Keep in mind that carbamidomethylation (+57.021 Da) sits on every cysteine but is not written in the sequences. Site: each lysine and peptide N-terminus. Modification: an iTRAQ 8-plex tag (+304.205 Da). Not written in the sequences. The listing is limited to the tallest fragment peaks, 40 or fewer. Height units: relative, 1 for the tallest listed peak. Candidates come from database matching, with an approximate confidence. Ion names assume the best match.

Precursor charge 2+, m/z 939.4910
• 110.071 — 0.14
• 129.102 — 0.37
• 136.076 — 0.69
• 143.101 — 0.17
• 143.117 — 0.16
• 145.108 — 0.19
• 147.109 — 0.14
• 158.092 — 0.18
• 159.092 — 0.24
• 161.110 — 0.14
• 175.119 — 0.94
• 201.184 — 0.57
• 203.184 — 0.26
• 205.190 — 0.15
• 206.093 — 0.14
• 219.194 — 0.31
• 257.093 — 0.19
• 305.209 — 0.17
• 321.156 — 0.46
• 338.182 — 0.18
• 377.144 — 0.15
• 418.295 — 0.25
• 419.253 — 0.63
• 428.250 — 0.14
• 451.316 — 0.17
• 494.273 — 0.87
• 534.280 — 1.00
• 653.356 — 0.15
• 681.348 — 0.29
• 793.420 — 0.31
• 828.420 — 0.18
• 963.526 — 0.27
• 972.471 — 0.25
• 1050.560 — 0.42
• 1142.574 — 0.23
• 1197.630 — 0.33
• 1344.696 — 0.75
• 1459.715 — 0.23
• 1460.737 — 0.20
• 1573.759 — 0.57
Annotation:
ion	m/z
y1 +R	175.119
y2 +Y	338.182
y4 +GV	494.273
y7 +GLE	793.420
y9 +GI	963.526
y10 +S	1050.560
y11 +F	1197.630
y12 +F	1344.696
y13 +D	1459.715
b1 +N	419.253
b2 +D	534.280
b3 +F	681.348
b4 +F	828.420
b6 +SG	972.471
b8 +IG	1142.574
y1-NH3	158.092
y2-NH3	321.156
a3	653.356
immonium Y	136.076
Hits:
1) NDFFSGIGLEGVYR | secure, 99%
Modified residues: only the fixed ones
Chemical formula: C79[13C]7H128N21[15N]O25
Calculated monoisotopic mass: 1876.9626 Da
Error: +2.6 ppm
Intensity explained: 63%
Cleavages seen: 11 of 13
Source protein: Uncharacterized protein (PHATRDRAFT_48121, B7G621)
Taxon: Phaeodactylum tricornutum

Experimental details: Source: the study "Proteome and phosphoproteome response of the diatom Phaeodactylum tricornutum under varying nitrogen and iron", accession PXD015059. Derived from Phaeodactylum tricornutum. Experimental condition: material: cells. Digestion was done with trypsin. Instrument of acquisition: LTQ Orbitrap Velos.